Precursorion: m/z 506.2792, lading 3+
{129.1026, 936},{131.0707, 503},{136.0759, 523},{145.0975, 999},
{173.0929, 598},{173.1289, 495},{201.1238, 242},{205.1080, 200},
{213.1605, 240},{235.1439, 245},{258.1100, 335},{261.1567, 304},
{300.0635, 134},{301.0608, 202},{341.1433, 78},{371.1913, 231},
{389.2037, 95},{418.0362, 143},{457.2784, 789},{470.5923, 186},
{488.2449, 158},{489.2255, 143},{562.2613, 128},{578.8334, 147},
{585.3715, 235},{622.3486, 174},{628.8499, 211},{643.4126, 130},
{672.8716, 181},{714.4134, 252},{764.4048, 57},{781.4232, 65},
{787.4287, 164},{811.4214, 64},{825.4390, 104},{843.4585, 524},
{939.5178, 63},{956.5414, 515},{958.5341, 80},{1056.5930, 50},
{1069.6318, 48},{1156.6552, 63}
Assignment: ATTSSILEEKPVNK (prob. 99%)
Modified residues: none
Calculated mass: 1515.8144 Da
Error: +0.9 ppm
Bonds covered: 10 of 13
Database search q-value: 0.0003
Protein match: PRE-binding protein (PF3D7_1011800, Q8IJS7)
Position in protein: 5-18
Observed mass: 1515.816 Da
Ion assignments: {"y1-H2O": 129.1026, "a2": 145.0975, "b2": 173.0929, "int(SI-CO)": 173.1289, "int(SI)": 201.1238, "y2": 261.1567, "int(TSSI)": 389.2037, "y4": 457.2784, "y10++": 578.8334, "y5": 585.3715, "y11++": 622.3486, "b12++": 628.8499, "y12++": 672.8716, "y6": 714.4134, "y7-H2O": 825.4390, "y7": 843.4585, "y8-NH3": 939.5178, "y8": 956.5414, "y9": 1069.6318, "y10": 1156.6552}

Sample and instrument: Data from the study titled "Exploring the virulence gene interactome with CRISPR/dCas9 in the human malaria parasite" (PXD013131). The sample was sourced from Plasmodium falciparum 3D7. Peptides were produced with trypsin as the protease. Spectra were acquired by HCD fragmentation; the instrument was Q Exactive HF-X.